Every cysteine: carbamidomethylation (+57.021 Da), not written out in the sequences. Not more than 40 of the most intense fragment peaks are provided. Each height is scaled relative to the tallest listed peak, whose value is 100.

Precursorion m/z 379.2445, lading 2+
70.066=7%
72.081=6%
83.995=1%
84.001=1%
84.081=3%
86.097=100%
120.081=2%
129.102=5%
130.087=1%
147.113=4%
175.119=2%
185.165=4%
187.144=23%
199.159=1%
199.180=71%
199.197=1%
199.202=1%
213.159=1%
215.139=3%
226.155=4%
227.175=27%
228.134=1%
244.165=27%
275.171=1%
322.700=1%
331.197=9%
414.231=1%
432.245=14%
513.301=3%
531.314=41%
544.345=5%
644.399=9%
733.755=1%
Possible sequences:
1. LLVTSPK | secure, 99%
Mods: none | Molecular formula: C35H64N8O10 | Precursor mass error: -0.1 ppm | Explained intensity: 88% | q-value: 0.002 | Protein match: Uncharacterized protein (PSYICH_LOCUS8518, A0A9P0GG61) | Position in protein: 354-360 | Measured neutral mass: 756.474 Da
Interpreted peaks: imm. P = 70.066; imm. V = 72.081; imm. K-NH3 = 84.081; imm. L/I = 86.097; y1-H2O = 129.102; y1-NH3 = 130.087; y1 = 147.113; int LV-CO = 185.165; a2 = 199.180; int LV = 213.159; y2-H2O = 226.155; b2 = 227.175; y2 = 244.165; y6^2 = 322.700; y3 = 331.197; y4-H2O = 414.231; y4 = 432.245; y5-H2O = 513.301; y5 = 531.314; y6 = 644.399

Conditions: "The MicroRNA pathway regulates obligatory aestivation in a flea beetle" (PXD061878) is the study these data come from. Material from Psylliodes chrysocephalus was analysed. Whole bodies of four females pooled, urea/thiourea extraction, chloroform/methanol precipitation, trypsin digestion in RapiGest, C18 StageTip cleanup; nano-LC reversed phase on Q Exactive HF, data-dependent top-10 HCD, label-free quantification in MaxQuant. Experimental condition: material: whole body, adult females (pool of 4). Proteins were proteolysed with trypsin. The fragments were produced by HCD.